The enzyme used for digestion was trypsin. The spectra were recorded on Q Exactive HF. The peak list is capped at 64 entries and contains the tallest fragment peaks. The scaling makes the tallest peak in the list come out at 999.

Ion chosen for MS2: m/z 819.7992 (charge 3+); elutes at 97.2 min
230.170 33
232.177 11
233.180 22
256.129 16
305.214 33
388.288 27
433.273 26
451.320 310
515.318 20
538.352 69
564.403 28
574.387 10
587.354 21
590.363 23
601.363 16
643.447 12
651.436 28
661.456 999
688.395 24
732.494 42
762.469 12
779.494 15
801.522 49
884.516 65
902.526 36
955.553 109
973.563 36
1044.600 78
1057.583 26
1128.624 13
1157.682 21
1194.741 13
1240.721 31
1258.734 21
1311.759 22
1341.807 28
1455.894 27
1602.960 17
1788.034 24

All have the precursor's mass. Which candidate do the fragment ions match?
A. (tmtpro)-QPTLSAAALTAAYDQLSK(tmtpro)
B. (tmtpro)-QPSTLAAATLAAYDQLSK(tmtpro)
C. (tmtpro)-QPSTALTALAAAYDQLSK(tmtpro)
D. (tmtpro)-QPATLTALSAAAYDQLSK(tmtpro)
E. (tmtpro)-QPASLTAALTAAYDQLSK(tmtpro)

E, which is (tmtpro)-QPASLTAALTAAYDQLSK(tmtpro). Compare the matched b and y ions: 12 for A, 11 for B, 9 for C, 9 for D and 14 for E.

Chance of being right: 0.99
Peaks accounted for: y1 at 451.32, y2 at 538.35, y3 at 651.44, y4 at 779.49, y6 at 1057.58, y7 at 1128.62, b1 at 433.27, b3 at 601.36, b4 at 688.40, b6 at 902.53, b7 at 973.56, b8 at 1044.60, b9 at 1157.68, b10 at 1258.73, y4-17 at 762.47, b6-18 at 884.52, b7-18 at 955.55, b10-18 at 1240.72, b11-18 at 1311.76, int PAS at 256.13, cleaved tag at 305.21